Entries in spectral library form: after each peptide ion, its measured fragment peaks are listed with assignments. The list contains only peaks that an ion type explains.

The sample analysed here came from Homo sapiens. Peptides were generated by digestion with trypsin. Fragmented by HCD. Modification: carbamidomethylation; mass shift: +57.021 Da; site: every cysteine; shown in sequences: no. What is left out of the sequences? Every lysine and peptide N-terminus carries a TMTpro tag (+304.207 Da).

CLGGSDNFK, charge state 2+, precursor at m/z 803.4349
305.2155 : 52.35 <tag ion>
437.2527 : 31.34 <a1>
451.3228 : 74.28 <y1>
465.2478 : 100.00 <b1>
578.3310 : 35.30 <b2>
598.3896 : 40.21 <y2>
635.3513 : 23.69 <b3>
692.3714 : 17.24 <b4>
712.4339 : 67.87 <y3>
779.4079 : 15.05 <b5>
827.4590 : 18.71 <y4>
894.4335 : 65.65 <b6>
914.4907 : 14.77 <y5>
971.5119 : 13.90 <y6>
980.4792 : 11.31 <a7>
1008.4767 : 45.67 <b7>
1028.5370 : 51.30 <y7>
1127.5452 : 17.19 <a8>
1141.6285 : 28.19 <y8>
1155.5487 : 27.42 <b8>
Reliability: almost certain